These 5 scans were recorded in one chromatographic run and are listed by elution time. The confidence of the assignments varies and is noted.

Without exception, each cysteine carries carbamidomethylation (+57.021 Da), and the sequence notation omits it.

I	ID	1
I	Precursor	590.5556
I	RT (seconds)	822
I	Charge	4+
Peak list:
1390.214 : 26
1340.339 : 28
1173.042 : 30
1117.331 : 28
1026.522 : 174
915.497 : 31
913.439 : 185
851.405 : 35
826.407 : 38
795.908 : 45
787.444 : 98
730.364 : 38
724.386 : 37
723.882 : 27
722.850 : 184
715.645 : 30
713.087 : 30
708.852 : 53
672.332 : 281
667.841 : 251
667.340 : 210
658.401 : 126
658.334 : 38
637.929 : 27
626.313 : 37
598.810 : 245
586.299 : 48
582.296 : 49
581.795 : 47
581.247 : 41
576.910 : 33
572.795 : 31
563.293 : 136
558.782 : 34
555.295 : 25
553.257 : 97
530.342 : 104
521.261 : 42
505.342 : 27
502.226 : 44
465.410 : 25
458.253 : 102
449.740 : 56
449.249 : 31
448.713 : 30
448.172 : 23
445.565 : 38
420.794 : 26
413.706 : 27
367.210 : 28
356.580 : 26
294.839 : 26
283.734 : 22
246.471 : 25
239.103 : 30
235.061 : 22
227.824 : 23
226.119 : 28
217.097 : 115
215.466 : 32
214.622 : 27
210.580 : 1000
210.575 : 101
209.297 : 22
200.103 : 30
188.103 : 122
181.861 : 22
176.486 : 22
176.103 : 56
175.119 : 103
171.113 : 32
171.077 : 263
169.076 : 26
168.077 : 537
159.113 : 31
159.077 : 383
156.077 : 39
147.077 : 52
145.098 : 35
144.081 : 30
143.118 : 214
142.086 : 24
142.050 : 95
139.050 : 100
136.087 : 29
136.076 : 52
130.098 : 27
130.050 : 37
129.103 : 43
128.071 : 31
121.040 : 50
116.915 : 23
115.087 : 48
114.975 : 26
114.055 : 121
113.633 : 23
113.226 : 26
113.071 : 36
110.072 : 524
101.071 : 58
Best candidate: AVSREEPGSLHSGHQEQLNRK
Confidence: 99%
Explained peaks:
110.072  imm. H
672.332  b6
667.841  y11^2+i
598.810  y10^2
143.118  a2
667.340  y11^2
913.439  b9
722.850  b14^2
1026.522  b10
563.293  y15^3
658.401  y5
530.342  y4
458.253  y7^2
787.444  y6
101.071  imm. Q
449.740  y7-17^2
582.296  b11^2
586.299  precursor-17^4
795.908  y14^2
502.226  int(SREE)
129.103  y1-18
658.334  y11-18^2
826.407  b8
730.364  y19^3
724.386  y12^2+i
851.405  b16^2
171.113  b2
915.497  y7
449.249  y7-18^2
572.795  y20^4
448.713  b9-17^2
413.706  b8^2
723.882  y12^2
555.295  y9^2

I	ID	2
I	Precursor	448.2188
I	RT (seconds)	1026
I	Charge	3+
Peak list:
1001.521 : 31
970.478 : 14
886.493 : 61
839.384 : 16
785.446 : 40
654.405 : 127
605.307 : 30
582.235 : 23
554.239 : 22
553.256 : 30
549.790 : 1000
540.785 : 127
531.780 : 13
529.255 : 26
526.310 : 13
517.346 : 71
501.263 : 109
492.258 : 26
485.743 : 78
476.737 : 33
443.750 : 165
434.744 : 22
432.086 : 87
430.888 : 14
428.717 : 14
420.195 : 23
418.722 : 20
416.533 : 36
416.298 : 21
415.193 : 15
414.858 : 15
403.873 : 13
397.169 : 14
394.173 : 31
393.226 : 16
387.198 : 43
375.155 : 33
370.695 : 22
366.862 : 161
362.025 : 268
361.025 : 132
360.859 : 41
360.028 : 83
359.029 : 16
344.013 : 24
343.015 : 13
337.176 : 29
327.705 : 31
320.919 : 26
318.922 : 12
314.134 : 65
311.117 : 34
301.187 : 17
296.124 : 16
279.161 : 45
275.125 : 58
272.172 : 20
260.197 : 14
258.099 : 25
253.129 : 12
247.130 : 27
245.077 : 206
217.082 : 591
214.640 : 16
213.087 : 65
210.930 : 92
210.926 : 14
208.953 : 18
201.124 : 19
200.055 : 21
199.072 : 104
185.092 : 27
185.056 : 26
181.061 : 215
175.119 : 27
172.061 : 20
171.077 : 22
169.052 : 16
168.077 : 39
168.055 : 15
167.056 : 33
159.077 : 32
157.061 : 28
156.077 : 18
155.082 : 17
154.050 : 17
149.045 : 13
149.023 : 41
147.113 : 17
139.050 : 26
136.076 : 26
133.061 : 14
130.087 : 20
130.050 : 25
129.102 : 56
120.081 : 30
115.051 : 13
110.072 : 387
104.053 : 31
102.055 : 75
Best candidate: DEPDTMHTRLK
Confidence: 99%
Explained peaks:
549.790  y9^2
217.082  a2
110.072  imm. H
245.077  b2
443.750  y7^2
366.862  y9^3
654.405  y5
540.785  y9-18^2
501.263  y8^2
102.055  imm. E
517.346  y4
213.087  int(PD)
314.134  a3
886.493  y7
129.102  y1-18
785.446  y6
104.053  imm. M
327.705  y5^2
1001.521  y8
605.307  y10-18^2
185.092  int(PD-28)
492.258  y8-18^2
582.235  int(PDTMH)
434.744  y7-18^2
416.298  y3
130.087  y1-17
147.113  y1
393.226  y6^2
260.197  y2

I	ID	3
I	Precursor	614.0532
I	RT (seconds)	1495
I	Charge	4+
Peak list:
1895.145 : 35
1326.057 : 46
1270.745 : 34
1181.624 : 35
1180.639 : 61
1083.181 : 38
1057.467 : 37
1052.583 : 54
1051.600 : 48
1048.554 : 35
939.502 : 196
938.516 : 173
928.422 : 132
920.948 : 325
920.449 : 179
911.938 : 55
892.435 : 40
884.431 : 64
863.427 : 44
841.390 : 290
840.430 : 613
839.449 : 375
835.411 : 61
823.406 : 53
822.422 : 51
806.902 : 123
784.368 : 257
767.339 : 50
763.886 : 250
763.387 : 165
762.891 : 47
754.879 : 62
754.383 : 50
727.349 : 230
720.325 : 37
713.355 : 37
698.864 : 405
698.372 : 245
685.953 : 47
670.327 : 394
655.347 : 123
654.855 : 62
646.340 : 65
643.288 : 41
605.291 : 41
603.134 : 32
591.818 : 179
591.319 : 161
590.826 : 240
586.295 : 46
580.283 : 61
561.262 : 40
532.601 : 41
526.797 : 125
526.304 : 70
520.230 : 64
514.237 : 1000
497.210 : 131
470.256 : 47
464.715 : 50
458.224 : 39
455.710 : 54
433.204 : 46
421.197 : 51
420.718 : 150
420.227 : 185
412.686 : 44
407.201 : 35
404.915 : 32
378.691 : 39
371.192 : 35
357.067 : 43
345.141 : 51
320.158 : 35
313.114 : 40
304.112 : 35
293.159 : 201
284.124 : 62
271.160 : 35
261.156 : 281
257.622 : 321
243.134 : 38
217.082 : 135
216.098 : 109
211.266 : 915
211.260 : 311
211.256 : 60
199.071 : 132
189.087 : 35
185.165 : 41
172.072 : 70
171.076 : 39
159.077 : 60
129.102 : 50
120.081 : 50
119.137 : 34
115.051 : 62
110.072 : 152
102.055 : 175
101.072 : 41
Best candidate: QRNDVGGGGSESQELVPRPGGN[+0.9840]NK
Confidence: 80%
Close rivals: QRNDVGGGGSESQ[+0.9840]ELVPRPGGNNK 15%
Explained peaks under the best match:
514.237  b4
840.430  y8
698.864  y13^2
670.327  b6
920.948  y19^2
257.622  b4^2
841.390  b9
261.156  y2
784.368  b8
763.886  y14^2+i
727.349  b7
939.502  y9
591.818  y11^2+i
102.055  imm. E
763.387  y14^2
591.319  y11^2
420.718  y8^2
217.082  int(SE)
199.071  int(SE-18)
928.422  b10
497.210  b4-17
526.797  y10^2
806.902  y15^2
655.347  y12^2
216.098  int(SQ)
172.072  int(GGG)
646.340  y12-18^2
520.230  b11-18^2
115.051  int(GG)
754.879  y14-18^2+i
580.283  int(PRPGGN[+0.9840])
835.411  y16^2
911.938  y19-18^2
455.710  b10-18^2
1052.583  y10
823.406  y8-17
345.141  int(ESQ)
421.197  b9^2
129.102  y1-18
754.383  y14-18^2
464.715  b10^2
767.339  b8-17
470.256  y9^2
433.204  y4
412.686  b9-17^2
101.072  a1
892.435  y18^2
458.224  int(SQEL)
243.134  int(EL)
1057.467  b11
1181.624  y11
371.192  int(QEL)
304.112  int(SES)
189.087  int(SE-28)

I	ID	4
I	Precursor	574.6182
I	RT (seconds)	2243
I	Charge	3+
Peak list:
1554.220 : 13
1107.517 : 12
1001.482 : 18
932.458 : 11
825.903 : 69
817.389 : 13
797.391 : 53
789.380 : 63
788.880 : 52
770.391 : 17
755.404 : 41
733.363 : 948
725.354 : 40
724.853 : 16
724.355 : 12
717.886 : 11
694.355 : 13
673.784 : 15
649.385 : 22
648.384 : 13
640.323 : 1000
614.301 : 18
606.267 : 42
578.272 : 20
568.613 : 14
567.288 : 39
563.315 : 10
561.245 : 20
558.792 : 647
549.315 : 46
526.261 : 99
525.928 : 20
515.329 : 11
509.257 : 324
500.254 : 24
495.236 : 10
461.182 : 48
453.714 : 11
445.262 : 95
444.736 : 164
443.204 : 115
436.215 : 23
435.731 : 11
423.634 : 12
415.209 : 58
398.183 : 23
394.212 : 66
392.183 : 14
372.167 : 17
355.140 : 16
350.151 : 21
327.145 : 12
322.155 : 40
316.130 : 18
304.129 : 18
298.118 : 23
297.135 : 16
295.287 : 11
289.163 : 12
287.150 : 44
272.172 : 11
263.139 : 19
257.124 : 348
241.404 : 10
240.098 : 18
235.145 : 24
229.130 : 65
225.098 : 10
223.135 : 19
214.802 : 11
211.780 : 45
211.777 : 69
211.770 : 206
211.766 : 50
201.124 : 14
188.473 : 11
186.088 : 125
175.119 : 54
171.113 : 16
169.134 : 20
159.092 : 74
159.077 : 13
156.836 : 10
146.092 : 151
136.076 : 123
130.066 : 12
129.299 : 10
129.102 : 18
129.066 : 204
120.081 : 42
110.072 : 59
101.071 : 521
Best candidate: AGQWYVETGVADRGGR
Confidence: 99%
Explained peaks:
640.323  y12^2
733.363  y13^2
558.792  y11^2
101.071  a2
257.124  b3
509.257  y10^2
129.066  b2
444.736  y9^2
186.088  int(GQ)
136.076  imm. Y
443.204  b4
445.262  y4
159.092  imm. W
825.903  y15^2
394.212  y8^2
229.130  a3
789.380  y14-17^2+i
415.209  a4
175.119  y1
797.391  y14^2
788.880  y14-17^2
606.267  b5
322.155  int(WY-28)
235.145  int(YV-28)
500.254  y10-18^2
350.151  int(WY)
578.272  a5
223.135  y4^2
263.139  int(YV)
240.098  b3-17
614.301  y6-17
770.391  y8-17
372.167  int(GQW)
724.853  y13-17^2
171.113  int(VA)
568.613  precursor-18^3
392.183  int(YVE)
159.077  int(TG)
817.389  y15-17^2
724.355  y13-18^2
289.163  y3
435.731  y9-18^2

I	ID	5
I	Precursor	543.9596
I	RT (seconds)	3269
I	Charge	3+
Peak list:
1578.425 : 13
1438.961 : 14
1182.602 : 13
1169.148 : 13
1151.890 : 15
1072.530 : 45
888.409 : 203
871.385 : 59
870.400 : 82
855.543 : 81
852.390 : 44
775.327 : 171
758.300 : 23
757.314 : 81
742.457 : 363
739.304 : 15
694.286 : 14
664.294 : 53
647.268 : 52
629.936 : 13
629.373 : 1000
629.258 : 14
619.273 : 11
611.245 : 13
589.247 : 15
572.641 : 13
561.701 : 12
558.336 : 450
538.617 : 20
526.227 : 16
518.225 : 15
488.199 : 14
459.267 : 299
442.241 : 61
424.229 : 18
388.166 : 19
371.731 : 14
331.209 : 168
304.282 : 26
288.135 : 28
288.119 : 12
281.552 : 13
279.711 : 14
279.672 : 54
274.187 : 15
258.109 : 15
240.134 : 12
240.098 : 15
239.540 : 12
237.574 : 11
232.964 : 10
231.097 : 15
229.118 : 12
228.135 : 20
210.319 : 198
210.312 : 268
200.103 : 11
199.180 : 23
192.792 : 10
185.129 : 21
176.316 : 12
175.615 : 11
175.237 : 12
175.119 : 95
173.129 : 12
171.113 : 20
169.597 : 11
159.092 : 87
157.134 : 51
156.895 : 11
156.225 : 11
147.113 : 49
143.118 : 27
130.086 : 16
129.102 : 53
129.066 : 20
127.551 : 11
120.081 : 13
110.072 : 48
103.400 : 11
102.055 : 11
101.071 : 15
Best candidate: WTTEEQLLAVQGVR
Confidence: 99%
Explained peaks:
629.373  y6
558.336  y5
742.457  y7
459.267  y4
888.409  b7
775.327  b6
331.209  y3
175.119  y1
159.092  imm. W
870.400  b7-18
757.314  b6-18
855.543  y8
442.241  y4-17
871.385  b7-17
279.672  y5^2
647.268  b5
157.134  int(LA-28)
1072.530  b9
288.135  b2
143.118  int(AV-28)
758.300  b6-17
185.129  int(LA)
228.135  int(VQ)
171.113  int(AV)
518.225  b4
274.187  y2
101.071  imm. Q
240.098  int(EQ-18)
258.109  int(EQ)
231.097  int(TE)
488.199  int(TEEQ)
629.258  b5-18
371.731  y7^2
102.055  imm. E
619.273  a5

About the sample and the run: Origin (species): Homo sapiens. The sample: strain: U2OS; material: cells; extract: SUMO-modified peptides enriched; method: Q Exactive HF, fractionated; fraction: fraction 3. Enzyme used for proteolysis: trypsin. The experiment used HCD for fragmentation.